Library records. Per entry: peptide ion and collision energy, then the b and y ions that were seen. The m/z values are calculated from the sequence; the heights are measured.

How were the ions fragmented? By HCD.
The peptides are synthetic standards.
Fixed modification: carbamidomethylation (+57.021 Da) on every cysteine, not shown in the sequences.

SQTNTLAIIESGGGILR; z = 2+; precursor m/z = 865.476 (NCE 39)
* 175.119: 47% y1
* 216.098: 75% b2
* 288.203: 7% y2
* 317.146: 34% b3
* 401.287: 2% y3
* 431.188: 2% b4
* 458.309: 4% y4
* 515.330: 7% y5
* 532.236: 5% b5
* 572.352: 16% y6
* 659.383: 60% y7
* 788.426: 47% y8
* 901.510: 96% y9
* 1014.594: 76% y10
* 1085.631: 100% y11
* 1198.715: 42% y12
* 1299.763: 18% y13
* 1413.806: 13% y14
* 1514.854: 13% y15

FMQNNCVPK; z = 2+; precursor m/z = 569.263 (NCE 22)
* 147.113: 17% y1
* 244.166: 96% y2
* 279.116: 38% b2
* 343.234: 9% y3
* 407.175: 17% b3
* 430.208: 59% y7++
* 495.728: 35% y8++
* 503.265: 7% y4
* 617.308: 13% y5
* 635.261: 6% b5
* 731.350: 41% y6
* 859.409: 100% y7
* 894.360: 26% b7
* 990.450: 10% y8

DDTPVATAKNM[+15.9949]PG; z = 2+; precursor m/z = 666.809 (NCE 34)
* 173.092: 100% y2
* 231.061: 48% b2
* 320.127: 10% y3
* 332.109: 25% b3
* 429.162: 12% b4
* 434.170: 10% y4
* 501.258: 43% y10++
* 528.230: 7% b5
* 551.782: 4% y11++
* 562.265: 39% y5
* 599.267: 4% b6
* 633.302: 57% y6
* 700.315: 6% b7
* 734.350: 39% y7
* 771.352: 3% b8
* 805.387: 70% y8
* 904.456: 18% y9
* 1001.508: 17% y10
* 1160.525: 4% b11

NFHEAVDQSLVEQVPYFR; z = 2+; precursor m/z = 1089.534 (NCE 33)
* 175.119: 11% y1
* 322.187: 4% y2
* 399.178: 61% b3
* 485.251: 2% y3
* 528.220: 52% b4
* 571.267: 7% b10++
* 582.303: 100% y4
* 599.257: 54% b5
* 681.372: 18% y5
* 698.326: 32% b6
* 809.430: 25% y6
* 813.353: 17% b7
* 938.473: 41% y7
* 941.411: 11% b8
* 958.979: 42% y16++
* 1028.443: 10% b9
* 1032.513: 2% y17++
* 1037.542: 24% y8
* 1141.527: 5% b10
* 1150.625: 16% y9
* 1237.658: 31% y10
* 1240.596: 8% b11
* 1365.716: 36% y11
* 1369.638: 4% b12
* 1480.743: 49% y12
* 1497.697: 4% b13
* 1579.812: 20% y13
* 1596.765: 5% b14
* 1650.849: 28% y14
* 1779.891: 11% y15

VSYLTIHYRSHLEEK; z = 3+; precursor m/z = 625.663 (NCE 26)
* 147.113: 9% y1
* 187.108: 23% b2
* 276.155: 9% y2
* 350.171: 6% b3
* 531.272: 6% y8++
* 564.303: 11% b5
* 599.802: 11% y9++
* 656.344: 15% y10++
* 706.868: 49% y11++
* 763.410: 53% y12++
* 800.418: 13% b13++
* 844.941: 94% y13++
* 888.457: 100% y14++

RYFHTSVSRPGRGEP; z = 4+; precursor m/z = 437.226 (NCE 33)
* 116.071: 20% y1
* 302.653: 28% b4++
* 306.659: 4% y6++
* 320.172: 13% b2
* 353.177: 9% b5++
* 378.865: 2% b9+++
* 384.709: 1% y7++
* 396.693: 2% b6++
* 427.222: 7% y12+++
* 428.225: 26% y8++
* 467.240: 73% b3
* 477.759: 19% y9++
* 482.257: 2% b12+++
* 489.743: 2% b8++
* 501.264: 3% b13+++
* 515.257: 4% y5
* 521.275: 78% y10++
* 544.278: 1% b14+++
* 571.799: 100% y11++
* 604.299: 13% b4
* 612.310: 24% y6
* 640.329: 9% y12++
* 713.863: 1% y13++
* 751.392: 2% b13++

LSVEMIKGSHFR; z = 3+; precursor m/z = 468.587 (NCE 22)
* 201.123: 14% b2
* 302.154: 1% y5++
* 366.201: 2% y6++
* 422.743: 3% y7++
* 429.234: 1% b4
* 459.246: 2% y3
* 488.263: 9% y8++
* 552.785: 26% y9++
* 602.319: 70% y10++
* 645.835: 100% y11++
* 731.395: 3% y6

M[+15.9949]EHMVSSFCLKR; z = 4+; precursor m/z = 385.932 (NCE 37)
* 175.119: 91% y1
* 208.653: 3% y3++
* 288.668: 17% y4++
* 303.214: 34% y2
* 362.202: 23% y5++
* 405.718: 16% y6++
* 414.144: 10% b3
* 416.298: 58% y3
* 449.234: 14% y7++
* 498.768: 2% y8++
* 545.185: 4% b4
* 576.329: 100% y4
* 723.397: 31% y5
* 810.429: 16% y6
* 897.461: 27% y7
* 996.530: 2% y8

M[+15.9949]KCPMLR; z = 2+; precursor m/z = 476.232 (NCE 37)
* 175.119: 34% y1
* 276.138: 7% b2
* 288.203: 6% y2
* 419.243: 3% y3
* 516.296: 100% y4
* 676.327: 68% y5
* 804.422: 10% y6

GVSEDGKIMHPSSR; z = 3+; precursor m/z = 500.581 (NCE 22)
* 157.097: 16% b2
* 223.622: 5% y4++
* 244.129: 3% b3
* 292.151: 3% y5++
* 414.213: 2% y7++
* 446.236: 22% y4
* 478.261: 1% y8++
* 506.771: 10% y9++
* 527.753: 16% b10++
* 564.285: 14% y10++
* 583.295: 3% y5
* 619.795: 3% b12++
* 628.806: 13% y11++
* 663.311: 2% b13++
* 672.322: 100% y12++
* 673.315: 17% b7
* 714.335: 2% y6
* 721.856: 2% y13++
* 786.399: 1% b8
* 827.419: 1% y7
* 917.440: 3% b9

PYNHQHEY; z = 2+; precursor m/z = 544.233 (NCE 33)
* 182.081: 66% y1
* 261.123: 36% b2
* 311.124: 12% y2
* 357.154: 20% y5++
* 375.166: 28% b3
* 389.175: 22% b6++
* 414.175: 7% y6++
* 448.183: 77% y3
* 453.696: 32% b7++
* 495.707: 10% y7++
* 576.241: 28% y4
* 640.284: 16% b5
* 713.300: 100% y5
* 827.343: 21% y6
* 990.406: 20% y7

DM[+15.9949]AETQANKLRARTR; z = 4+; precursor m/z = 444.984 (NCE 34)
* 175.119: 4% y1
* 263.070: 16% b2
* 334.107: 3% b3
* 338.881: 1% y8+++
* 362.560: 3% y9+++
* 386.749: 3% y6++
* 405.246: 6% y10+++
* 438.929: 52% y11+++
* 450.796: 4% y7++
* 481.943: 45% y12+++
* 505.622: 100% y13+++
* 507.818: 9% y8++
* 543.336: 20% y9++
* 607.365: 13% y10++
* 657.889: 23% y11++
* 722.411: 3% y12++